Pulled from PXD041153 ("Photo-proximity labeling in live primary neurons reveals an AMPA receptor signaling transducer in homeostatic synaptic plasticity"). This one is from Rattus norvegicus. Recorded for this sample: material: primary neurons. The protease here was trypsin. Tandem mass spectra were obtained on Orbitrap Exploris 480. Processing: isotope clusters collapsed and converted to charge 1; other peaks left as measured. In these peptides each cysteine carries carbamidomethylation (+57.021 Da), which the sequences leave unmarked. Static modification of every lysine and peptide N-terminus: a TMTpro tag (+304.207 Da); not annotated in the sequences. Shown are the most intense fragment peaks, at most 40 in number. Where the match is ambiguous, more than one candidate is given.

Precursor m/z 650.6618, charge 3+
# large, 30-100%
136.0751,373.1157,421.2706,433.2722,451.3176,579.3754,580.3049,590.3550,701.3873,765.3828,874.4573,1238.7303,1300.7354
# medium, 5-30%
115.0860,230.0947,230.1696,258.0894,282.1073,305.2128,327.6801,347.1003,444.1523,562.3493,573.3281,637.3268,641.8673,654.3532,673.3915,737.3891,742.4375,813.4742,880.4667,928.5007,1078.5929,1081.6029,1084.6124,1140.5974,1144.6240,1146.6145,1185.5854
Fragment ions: y1 451.3176, y2 579.3754, y3 742.4375, y4 813.4742, y5 928.5007, y7 1185.5854, b1 433.2722, b2 580.3049, b3 637.3268, b4 765.3828, y2-NH3 562.3493, b3-CH4SO 573.3281, b4-CH4SO 701.3873, a4 737.3891, int. PC-CO 230.0947, int. PC 258.0894, int. CDA 347.1003, int. PCD 373.1157, int. PCDA 444.1523, Imm-Y 136.0751, whole tag 305.2128
Proposed sequence: QM[+15.9949]GQPCDAYQK
Confidence in the match: near certain
Also possible: none close
Precursor error: +0.2 ppm
Explained intensity: 63%
Cleavages seen: 9 of 10
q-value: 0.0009
Protein match: Desmoplakin (Dsp, F1LMV6)
Protein's organism: Rattus norvegicus